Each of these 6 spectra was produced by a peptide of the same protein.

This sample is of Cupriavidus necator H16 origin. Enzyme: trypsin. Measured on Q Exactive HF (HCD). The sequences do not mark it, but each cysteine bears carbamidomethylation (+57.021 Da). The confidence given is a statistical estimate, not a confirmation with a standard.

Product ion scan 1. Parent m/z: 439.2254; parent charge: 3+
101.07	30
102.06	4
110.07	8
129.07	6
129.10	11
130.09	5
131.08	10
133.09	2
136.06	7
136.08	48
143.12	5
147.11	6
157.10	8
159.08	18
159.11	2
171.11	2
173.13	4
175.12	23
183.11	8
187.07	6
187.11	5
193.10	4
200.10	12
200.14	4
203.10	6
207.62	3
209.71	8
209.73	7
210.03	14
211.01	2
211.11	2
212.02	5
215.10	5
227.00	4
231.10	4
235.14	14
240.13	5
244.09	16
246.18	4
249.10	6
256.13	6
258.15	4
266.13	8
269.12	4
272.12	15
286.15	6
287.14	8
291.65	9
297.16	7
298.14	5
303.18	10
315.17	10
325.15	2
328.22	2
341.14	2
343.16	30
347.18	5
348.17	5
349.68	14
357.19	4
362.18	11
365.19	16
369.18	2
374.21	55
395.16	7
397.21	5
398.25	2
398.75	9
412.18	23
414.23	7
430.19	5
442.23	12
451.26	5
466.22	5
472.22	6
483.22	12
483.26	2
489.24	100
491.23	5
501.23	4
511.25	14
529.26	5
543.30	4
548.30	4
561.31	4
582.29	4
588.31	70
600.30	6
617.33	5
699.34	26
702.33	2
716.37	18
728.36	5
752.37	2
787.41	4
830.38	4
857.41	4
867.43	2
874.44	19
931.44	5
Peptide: VGDAVSAQVDAQR
Match confidence: 99%
Fragment ions:
ion	m/z
y4	489.24
y5	588.31
y3	374.21
Imm-Q	101.07
b4	343.16
y6-NH3	699.34
y1	175.12
y8	874.44
int. SA	159.08
y6	716.37
int. GDA	244.09
b3	272.12
y6-H2O++	349.68
b6-H2O	511.25
b5	442.23
int. AQ	200.10
a2	129.10
a4	315.17
y2	303.18
int. SA-CO	131.08
b2	157.10
int. SAQ	287.14
a5	414.23
int. DA	187.07
y2-NH3	286.15
y4-NH3	472.22
b7	600.30
b8	728.36
b6	529.26
int. VD	215.10
int. AVS-H2O	240.13
int. VS	187.11
int. AV-CO	143.12
y8-NH3	857.41
y7	787.41
y3-NH3	357.19
int. AVS	258.15
int. SAQ-H2O	269.12
b7-H2O	582.29
int. AV	171.11
b4-H2O	325.15
int. VS-CO	159.11
Probable co-eluting peptide: QHVPVYVTENM[Oxidation]VGHK, 4+, precursor 439.22. Ions: y1 147.11, b2 266.13, b3 365.19, b5 561.31, y7 830.38, y8 931.44

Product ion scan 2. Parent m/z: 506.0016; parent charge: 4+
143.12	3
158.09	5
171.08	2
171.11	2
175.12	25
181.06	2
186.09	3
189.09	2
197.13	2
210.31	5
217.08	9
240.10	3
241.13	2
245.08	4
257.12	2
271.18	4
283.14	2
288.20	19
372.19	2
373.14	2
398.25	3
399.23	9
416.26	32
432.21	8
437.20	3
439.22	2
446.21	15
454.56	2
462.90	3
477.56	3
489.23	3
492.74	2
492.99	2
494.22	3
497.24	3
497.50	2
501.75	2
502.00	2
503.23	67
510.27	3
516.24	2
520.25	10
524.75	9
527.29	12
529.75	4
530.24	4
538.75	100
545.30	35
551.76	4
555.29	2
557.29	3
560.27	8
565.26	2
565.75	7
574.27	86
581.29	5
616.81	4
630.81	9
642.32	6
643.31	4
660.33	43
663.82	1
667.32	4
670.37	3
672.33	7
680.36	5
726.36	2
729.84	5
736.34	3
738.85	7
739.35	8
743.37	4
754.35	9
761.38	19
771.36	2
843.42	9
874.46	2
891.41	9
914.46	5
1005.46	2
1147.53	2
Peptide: TRFDFSHNAALTDEQIR
Match confidence: 99%
Fragment ions:
ion	m/z
b9++	538.75
b10++	574.27
b8++	503.23
y5	660.33
y4	545.30
y3	416.26
y1	175.12
y6	761.38
y2	288.20
b7++	446.21
y4-H2O	527.29
b4	520.25
b6	754.35
b11++	630.81
b7	891.41
y3-NH3	399.23
int. TD	217.08
b13++ isotope	739.35
b10-NH3++	565.75
b12-H2O++	672.33
b13++	738.85
y5-H2O	642.32
b13-H2O++	729.84
y1-NH3	158.09
y6-H2O	743.37
int. DE	245.08
b9-H2O++ isotope	530.24
b5	667.32
b9-H2O++	529.75
y2-NH3	271.18
y5-NH3	643.31
b7-H2O++	437.20
b6-H2O	736.34
int. NA	186.09
b8-H2O++	494.22
y3-H2O	398.25
y7	874.46
int. DEQ	373.14
prec-NH3++++ isotope	502.00
b10	1147.53
b12+++	454.56
b10-H2O++	565.26
int. NAA	257.12
int. TD-CO	189.09
a6	726.36
prec-NH3++++	501.75
b8	1005.46
y6-H2O++	372.19
b2-NH3	241.13

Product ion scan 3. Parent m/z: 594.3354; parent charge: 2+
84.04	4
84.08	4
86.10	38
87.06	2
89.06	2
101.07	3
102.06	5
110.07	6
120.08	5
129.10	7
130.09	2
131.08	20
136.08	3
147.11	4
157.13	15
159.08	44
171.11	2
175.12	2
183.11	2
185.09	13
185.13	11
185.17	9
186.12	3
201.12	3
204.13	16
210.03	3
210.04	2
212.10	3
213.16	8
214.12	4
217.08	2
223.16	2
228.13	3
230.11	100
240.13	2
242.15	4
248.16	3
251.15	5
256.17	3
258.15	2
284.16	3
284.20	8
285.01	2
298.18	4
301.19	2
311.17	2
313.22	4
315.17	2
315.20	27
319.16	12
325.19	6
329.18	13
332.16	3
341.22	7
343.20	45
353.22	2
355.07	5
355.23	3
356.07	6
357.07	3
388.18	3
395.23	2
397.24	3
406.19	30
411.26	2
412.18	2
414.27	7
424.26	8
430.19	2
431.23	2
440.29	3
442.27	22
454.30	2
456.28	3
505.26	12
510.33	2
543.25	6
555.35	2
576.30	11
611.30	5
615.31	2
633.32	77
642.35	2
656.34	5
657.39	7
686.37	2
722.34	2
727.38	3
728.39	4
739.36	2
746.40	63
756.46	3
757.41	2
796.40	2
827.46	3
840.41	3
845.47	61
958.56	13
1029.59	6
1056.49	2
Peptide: SAAIVLGAVSDGK
Match confidence: 99%
Fragment ions:
ion	m/z
b3	230.11
y7	633.32
y8	746.40
y9	845.47
b4	343.20
b2	159.08
Imm-L/I	86.10
y4	406.19
a4	315.20
b5	442.27
a2	131.08
y2	204.13
int. AI-CO	157.13
y10	958.56
y5	505.26
y3	319.16
int. AI	185.13
y6	576.30
int. IV-CO	185.17
int. AIV	284.20
b5-H2O	424.26
int. IV	213.16
a5	414.27
y1-H2O	129.10
int. VLGA	341.22
y11	1029.59
b4-H2O	325.19
y1	147.11
Imm-K-NH3	84.08
int. LGA	242.15
y8-H2O	728.39
y4-H2O	388.18
y2-H2O	186.12
int. AAI	256.17
int. AAIV	355.23
int. GAV	228.13
b3-H2O	212.10
y9-H2O	827.46
y1-NH3	130.09
int. AVS-H2O	240.13
y7-H2O	615.31
int. LG	171.11
int. AVS	258.15
b6	555.35
int. GAVS	315.17
Probable co-eluting peptide: HLYEIASETQSEFTK, 3+, precursor 594.96. Ions: y2 248.16, b2 251.15, y3 395.23, b4 543.25, y5 611.30, b5 656.34, b6 727.38, y6 739.36, y7 840.41, y9 1056.49

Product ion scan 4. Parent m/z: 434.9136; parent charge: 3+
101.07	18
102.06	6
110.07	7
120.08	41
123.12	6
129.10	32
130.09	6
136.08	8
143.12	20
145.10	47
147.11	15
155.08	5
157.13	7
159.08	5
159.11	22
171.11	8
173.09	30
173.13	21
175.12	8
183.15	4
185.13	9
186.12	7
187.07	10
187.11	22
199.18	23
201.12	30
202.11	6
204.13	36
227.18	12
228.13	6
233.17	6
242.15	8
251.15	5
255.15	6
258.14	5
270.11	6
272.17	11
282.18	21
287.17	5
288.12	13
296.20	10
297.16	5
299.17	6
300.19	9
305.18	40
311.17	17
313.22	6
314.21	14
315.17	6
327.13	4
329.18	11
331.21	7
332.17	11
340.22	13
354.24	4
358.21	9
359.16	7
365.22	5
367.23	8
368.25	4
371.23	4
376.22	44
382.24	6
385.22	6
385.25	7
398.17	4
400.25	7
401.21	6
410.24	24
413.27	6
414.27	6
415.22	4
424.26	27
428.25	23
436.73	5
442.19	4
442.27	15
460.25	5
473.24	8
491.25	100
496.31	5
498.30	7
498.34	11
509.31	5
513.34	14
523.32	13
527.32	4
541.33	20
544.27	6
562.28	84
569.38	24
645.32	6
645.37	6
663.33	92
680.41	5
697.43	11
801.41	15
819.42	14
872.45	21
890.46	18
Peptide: VSLIAGVTADATGK
Match confidence: 99%
Fragment ions:
ion	m/z
y5	491.25
y7	663.33
y6	562.28
int. TA-CO	145.10
y4	376.22
y3	305.18
y2	204.13
y1-H2O	129.10
int. TA	173.09
int. SL	201.12
int. LI-CO	199.18
a2	159.11
b2	187.11
y10-H2O	872.45
int. SL-CO	173.13
b3-H2O	282.18
b6	541.33
y10	890.46
y9-H2O	801.41
y1	147.11
y9	819.42
int. SLI	314.21
a6	513.34
int. TAD	288.12
b6-H2O	523.32
int. LI	227.18
int. AGVT	329.18
y7++	332.17
int. SLI-H2O	296.20
int. AD	187.07
b3	300.19
y4-H2O	358.21
int. IA	185.13
int. IAG	242.15
y5-H2O	473.24
int. IA-CO	157.13
int. TADA	359.16
y2-H2O	186.12
y7-H2O	645.32
y1-NH3	130.09
y6-H2O	544.27
b4	413.27
int. AGV	228.13
y9-H2O++	401.21
int. TAD-H2O	270.11
int. TG	159.08
y10-H2O++	436.73
int. TA-H2O	155.08
y3-H2O	287.17
int. GVT	258.14

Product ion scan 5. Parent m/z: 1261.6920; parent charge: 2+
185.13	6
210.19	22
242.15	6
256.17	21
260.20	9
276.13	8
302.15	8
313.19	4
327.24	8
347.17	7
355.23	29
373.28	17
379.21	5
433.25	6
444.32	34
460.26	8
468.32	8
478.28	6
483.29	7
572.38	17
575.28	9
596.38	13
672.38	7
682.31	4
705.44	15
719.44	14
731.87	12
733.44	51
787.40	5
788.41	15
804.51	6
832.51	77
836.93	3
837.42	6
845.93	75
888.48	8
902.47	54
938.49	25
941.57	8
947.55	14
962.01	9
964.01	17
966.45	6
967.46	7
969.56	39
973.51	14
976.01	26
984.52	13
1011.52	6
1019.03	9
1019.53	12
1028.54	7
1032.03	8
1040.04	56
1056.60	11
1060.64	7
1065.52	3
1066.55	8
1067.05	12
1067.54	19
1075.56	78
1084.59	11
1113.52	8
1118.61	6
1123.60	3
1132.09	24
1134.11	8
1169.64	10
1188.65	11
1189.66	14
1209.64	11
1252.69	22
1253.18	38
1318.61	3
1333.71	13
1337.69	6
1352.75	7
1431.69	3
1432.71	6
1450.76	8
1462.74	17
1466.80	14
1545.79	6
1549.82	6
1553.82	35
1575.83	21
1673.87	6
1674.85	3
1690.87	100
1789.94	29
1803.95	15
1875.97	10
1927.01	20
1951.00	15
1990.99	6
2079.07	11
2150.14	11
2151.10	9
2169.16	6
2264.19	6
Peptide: IAAVLQHVHSNYEIDLFQALIK
Match confidence: 99%
Fragment ions:
ion	m/z
b15	1690.87
b19++	1075.56
b8	832.51
b15++	845.93
b18++	1040.04
b16++	902.47
b7	733.44
b9	969.56
prec-NH3++	1253.18
y13	1553.82
y4	444.32
b4	355.23
y15	1789.94
b17++	976.01
b20++	1132.09
prec-H2O++	1252.69
b14	1575.83
b3	256.17
y16	1927.01
b19-NH3++ isotope	1067.54
y5	572.38
b13	1462.74
y16++	964.01
y3	373.28
b16	1803.95
b14++	788.41
a7	705.44
b17	1951.00
y6	719.44
y8	947.55
y12	1466.80
b6	596.38
b12	1333.71
y17-NH3++	1019.53
b19-NH3++	1067.05
b13++	731.87
b18	2079.07
b10	1056.60
y18++	1084.59
b21++	1188.65
y20++	1169.64
y2	260.20
y17-H2O++	1019.03
y18-NH3	2151.10
y19++	1134.11
int. FQ	276.13
a4	327.24
a9	941.57
b19-H2O++	1066.55
int. LFQA	460.26
b5	468.32
y11	1352.75
int. FQA	347.17
y9	1060.64
b2	185.13
a8	804.51
b15-NH3++	837.42
int. LQ	242.15
int. VLQH	478.28
y14-NH3	1673.87
int. LQH	379.21
int. QAL	313.19
b20-NH3++	1123.60
b15-H2O++	836.93

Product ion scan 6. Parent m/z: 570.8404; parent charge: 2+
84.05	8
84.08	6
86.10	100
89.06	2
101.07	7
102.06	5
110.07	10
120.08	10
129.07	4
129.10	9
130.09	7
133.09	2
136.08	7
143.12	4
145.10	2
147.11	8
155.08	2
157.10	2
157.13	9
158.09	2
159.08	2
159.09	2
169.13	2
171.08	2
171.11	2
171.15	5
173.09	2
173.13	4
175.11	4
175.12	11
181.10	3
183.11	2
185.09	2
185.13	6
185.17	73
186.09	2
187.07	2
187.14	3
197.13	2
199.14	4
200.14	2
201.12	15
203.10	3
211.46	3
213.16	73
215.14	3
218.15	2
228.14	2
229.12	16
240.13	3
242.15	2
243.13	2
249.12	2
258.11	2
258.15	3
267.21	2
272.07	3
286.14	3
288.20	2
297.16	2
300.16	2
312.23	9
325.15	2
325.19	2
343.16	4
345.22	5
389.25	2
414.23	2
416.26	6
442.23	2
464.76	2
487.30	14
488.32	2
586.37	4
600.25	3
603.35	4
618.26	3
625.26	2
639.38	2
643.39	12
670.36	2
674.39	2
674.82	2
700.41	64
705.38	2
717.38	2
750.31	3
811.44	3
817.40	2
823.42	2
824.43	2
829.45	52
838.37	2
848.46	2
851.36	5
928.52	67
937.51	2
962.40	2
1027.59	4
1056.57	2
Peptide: IVVEGGVAAGIR
Match confidence: 99%
Fragment ions:
ion	m/z
Imm-L/I	86.10
a2	185.17
b2	213.16
y10	928.52
y8	700.41
y9	829.45
int. VE	229.12
int. VE-CO	201.12
y5	487.30
y7	643.39
y1	175.12
b3	312.23
int. GV-CO	129.10
Imm-E-H2O	84.05
int. AG-CO	101.07
y4	416.26
int. VV-CO	171.15
Imm-E	102.06
y3	345.22
int. VA-CO	143.12
y6	586.37
y11	1027.59
int. VEGG	343.16
int. VV	199.14
int. AG	129.07
int. VEG	286.14
y9-H2O	811.44
int. GVA	228.14
int. VAA	242.15
int. VA	171.11
y10++	464.76
y1-NH3	158.09
int. EG	187.07
int. EG-CO	159.08
y2	288.20
int. GV	157.10

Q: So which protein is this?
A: Alanine--tRNA ligase (alaS, Q0K823).

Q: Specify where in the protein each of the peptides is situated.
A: IAAVLQHVHSNYEIDLFQALIK (240-261), VGDAVSAQVDAQR (544-556), TRFDFSHNAALTDEQIR (594-610), IVVEGGVAAGIR (681-692), SAAIVLGAVSDGK (798-810), VSLIAGVTADATGK (811-824).

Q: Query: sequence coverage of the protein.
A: They cover 91 of 874 residues (10%).